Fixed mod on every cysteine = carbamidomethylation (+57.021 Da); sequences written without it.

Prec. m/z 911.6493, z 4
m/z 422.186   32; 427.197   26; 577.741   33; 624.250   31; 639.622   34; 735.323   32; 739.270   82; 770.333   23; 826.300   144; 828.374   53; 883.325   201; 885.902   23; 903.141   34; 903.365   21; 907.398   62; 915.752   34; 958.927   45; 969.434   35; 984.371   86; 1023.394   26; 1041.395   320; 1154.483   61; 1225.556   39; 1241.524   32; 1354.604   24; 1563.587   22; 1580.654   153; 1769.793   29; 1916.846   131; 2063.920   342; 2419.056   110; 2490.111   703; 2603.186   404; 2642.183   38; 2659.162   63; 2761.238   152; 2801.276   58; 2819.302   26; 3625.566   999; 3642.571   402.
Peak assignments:
  422.186 y(3)
  427.197 int PSGNA
  577.741 y(11)^2+
  624.250 y(5)
  639.622 b(17)^3+
  739.270 y(6)
  826.300 y(7)
  883.325 y(8)
  907.398 precursor-NH3^4+
  958.927 b(17)^2+
  984.371 y(9)
  1023.394 y(10)-H2O
  1041.395 y(10)
  1154.483 y(11)
  1241.524 b(11)
  1354.604 b(12)
  1580.654 y(16)
  1769.793 b(16)
  1916.846 b(17)
  2063.920 b(18)
  2419.056 b(22)
  2490.111 b(23)
  2603.186 b(24)
  2642.183 b(25)-H2O
  2761.238 b(26)
  2801.276 b(27)-NH3
Ranking: {"TTHTFQGHESDINSVDFFPSGNALGTGSDDSSCR": "90%"}
Formula: C151H223N45O59S
Calculated monoisotopic mass: 3642.5553 Da
Bond coverage: 14 of 33
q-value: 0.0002
Observed mass: 3642.568 Da
Order not shown by the fragments: T1-D11, N13-D16, P19-N22, D30-S31, S32-R34

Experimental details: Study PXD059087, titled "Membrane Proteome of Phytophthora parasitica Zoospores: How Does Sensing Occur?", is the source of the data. Sampled organism(s): Phytophthora nicotianae. The sample: material: zoospore flagella membrane fraction; time: zoospore stage; medium: V8 liquid medium, then 2% water agar for 7 days, zoospores released in water; extract: membrane-enriched (Mem-PER), SDS-PAGE gel band in-gel tryptic digest. The proteins had been digested by trypsin. Which instrument? timsTOF Pro.